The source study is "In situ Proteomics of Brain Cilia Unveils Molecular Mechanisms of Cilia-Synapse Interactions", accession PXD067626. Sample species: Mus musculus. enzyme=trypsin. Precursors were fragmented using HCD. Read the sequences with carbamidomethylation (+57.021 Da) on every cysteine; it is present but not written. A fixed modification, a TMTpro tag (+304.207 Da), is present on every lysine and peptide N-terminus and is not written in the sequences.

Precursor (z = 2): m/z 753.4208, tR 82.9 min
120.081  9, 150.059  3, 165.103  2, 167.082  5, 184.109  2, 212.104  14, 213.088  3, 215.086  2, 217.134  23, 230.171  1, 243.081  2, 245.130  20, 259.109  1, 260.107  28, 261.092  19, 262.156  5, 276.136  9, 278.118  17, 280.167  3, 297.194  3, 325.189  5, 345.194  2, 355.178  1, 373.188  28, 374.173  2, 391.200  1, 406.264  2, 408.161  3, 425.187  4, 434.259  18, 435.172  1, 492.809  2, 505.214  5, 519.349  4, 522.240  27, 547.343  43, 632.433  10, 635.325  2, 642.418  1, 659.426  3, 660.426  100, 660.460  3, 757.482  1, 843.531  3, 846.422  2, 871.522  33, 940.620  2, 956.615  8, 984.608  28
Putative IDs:
1. ELIPNIPFQM	99%
Formula: C64[13C]7H113N13[15N]2O18S
Precursor mass error: -0.9 ppm
Share of listed intensity explained: 92%
Bond coverage: 9 of 9
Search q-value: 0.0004
Measured neutral mass: 1504.827 Da
Cleavage: one end was not made by the enzyme
Peak assignments: 660.426: b3, 547.343: b2, 871.522: b5, 373.188: int. PFQ, 260.107: y2-H2O, 984.608: b6, 522.240: y4, 217.134: int. PF-CO, 245.130: int. PF, 261.092: y2-NH3, 434.259: b1, 278.118: y2, 212.104: int. PN, 632.433: a3, 120.081: imm. F, 276.136: int. FQ, 956.615: a6, 325.189: int. IPN, 505.214: y4-NH3, 425.187: y3, 519.349: a2, 150.059: y1, 843.531: a5, 408.161: y3-NH3, 846.422: y7, 635.325: y5, 184.109: int. PN-CO, 406.264: a1, 642.418: b3-H2O, 757.482: b4